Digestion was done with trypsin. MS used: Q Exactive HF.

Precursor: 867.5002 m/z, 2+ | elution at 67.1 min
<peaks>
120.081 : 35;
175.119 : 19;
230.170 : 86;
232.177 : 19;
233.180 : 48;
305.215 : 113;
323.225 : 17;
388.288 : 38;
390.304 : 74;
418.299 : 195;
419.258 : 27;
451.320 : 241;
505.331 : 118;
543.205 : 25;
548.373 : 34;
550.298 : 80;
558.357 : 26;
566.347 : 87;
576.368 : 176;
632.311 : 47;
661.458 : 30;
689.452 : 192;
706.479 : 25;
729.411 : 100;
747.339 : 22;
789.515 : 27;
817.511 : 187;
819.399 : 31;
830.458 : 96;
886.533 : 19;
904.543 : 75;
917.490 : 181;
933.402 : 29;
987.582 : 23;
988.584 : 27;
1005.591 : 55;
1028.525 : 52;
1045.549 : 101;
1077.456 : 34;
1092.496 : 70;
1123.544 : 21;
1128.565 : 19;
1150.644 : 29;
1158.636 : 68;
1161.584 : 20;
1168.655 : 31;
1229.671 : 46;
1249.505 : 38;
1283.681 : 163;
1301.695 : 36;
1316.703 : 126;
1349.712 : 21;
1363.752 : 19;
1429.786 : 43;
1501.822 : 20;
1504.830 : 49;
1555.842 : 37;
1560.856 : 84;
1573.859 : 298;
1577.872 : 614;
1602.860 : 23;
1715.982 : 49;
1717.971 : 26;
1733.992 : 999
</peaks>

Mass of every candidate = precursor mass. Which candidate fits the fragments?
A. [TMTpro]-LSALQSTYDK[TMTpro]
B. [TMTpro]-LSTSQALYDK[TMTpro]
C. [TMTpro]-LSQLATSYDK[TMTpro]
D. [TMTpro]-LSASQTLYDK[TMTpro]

Best fit: A

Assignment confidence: 0.99
Assigned peaks: [(451.320, "y1"), (566.347, "y2"), (729.411, "y3"), (830.458, "y4"), (917.490, "y5"), (1045.549, "y6"), (1158.636, "y7"), (1229.671, "y8"), (1316.703, "y9"), (418.299, "b1"), (505.331, "b2"), (576.368, "b3"), (689.452, "b4"), (817.511, "b5"), (904.543, "b6"), (1005.591, "b7"), (1168.655, "b8"), (1283.681, "b9"), (1028.525, "y6-NH3"), (558.357, "b3-H2O"), (886.533, "b6-H2O"), (987.582, "b7-H2O"), (1150.644, "b8-H2O"), (390.304, "a1"), (548.373, "a3"), (661.458, "a4"), (789.515, "a5"), (1733.992, "parent"), (305.215, "whole tag"), (988.584, "b7-H2O+i")]
Probable second peptide in the scan: [TMTpro]-NMPGDSADLFGDGSGEDGSAANGR (3+, m/z 867.72): y1 175.119, b2 550.298, y7 632.311, y8 747.339, b5 819.399, y10 933.402, y12 1077.456, b8 1092.496, y14 1249.505